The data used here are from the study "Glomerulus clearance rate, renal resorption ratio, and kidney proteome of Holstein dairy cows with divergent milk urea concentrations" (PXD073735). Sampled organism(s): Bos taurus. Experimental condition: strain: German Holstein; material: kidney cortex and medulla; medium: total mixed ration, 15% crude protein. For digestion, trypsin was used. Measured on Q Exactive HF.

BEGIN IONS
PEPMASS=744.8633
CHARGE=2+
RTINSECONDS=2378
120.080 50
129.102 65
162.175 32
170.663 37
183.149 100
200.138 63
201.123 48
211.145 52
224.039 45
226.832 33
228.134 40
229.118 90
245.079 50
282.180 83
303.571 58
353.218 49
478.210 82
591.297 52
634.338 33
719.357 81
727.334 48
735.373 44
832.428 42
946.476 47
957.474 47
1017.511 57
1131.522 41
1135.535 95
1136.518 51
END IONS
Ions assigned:
| m/z | ion |
|---|---|
| 478.210 | y4 |
| 591.297 | y5 |
| 719.357 | y6 |
| 832.428 | y7 |
| 946.476 | y8 |
| 1017.511 | y9 |
| 229.118 | b2 |
| 129.102 | y1-18 |
| 201.123 | a2 |
Best match: LDENANIQLSDEK (confident)
PTMs: none; Formula: C61H101N17O26; Calculated mass: 1487.7104 Da; Intensity explained: 35%; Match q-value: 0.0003; Taxon: Bos taurus; Residues whose order the peaks leave open: L1-D2, E3-N4, S10-K13